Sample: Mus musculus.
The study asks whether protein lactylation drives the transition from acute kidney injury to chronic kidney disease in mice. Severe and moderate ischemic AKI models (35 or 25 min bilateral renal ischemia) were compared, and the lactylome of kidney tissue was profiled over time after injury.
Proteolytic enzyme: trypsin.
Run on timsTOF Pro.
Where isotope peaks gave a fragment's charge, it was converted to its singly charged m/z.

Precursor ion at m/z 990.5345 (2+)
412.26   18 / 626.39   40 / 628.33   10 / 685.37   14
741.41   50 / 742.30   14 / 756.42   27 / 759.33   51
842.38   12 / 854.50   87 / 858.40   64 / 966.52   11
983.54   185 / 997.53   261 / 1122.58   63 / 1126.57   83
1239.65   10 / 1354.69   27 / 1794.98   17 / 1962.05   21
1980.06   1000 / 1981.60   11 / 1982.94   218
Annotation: 756.42 y8, 997.53 y11, 1126.57 y12, 1239.65 y13, 1354.69 y14, 1794.98 y17, 412.26 b4, 626.39 b5, 741.41 b6, 854.50 b7, 983.54 b8, 966.52 b8-NH3, 1980.06 parent
Possible peptides: {"GQIIK(hib)DIEPGSPAEAAGLK": "40%"}
Neutral mass: 1979.054 Da